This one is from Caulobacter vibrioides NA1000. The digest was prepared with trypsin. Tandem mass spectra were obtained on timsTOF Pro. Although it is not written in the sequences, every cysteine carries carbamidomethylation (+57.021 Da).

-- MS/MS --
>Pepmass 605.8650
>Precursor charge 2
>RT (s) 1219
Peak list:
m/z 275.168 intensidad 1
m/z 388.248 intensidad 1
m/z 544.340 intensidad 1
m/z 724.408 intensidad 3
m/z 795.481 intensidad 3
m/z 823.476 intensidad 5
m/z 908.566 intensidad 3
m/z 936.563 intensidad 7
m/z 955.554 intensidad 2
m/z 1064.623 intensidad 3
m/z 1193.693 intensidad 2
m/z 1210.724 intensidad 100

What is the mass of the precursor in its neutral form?
Using (m/z − 1.00728) × 2, the mass is 1209.715 Da.

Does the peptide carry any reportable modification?
No, there is none to report.

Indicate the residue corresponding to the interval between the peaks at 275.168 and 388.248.
The gap is 113.080, which matches leucine or isoleucine (L/I), residue mass 113.084.

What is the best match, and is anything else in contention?
VRPQVSGVIQK (99%)

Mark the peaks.
1210.72  prec
936.56  b9
823.48  b8
795.48  a8
724.41  b7
1064.62  b10
908.57  a9
955.55  y9
544.34  y5
275.17  y2
388.25  y3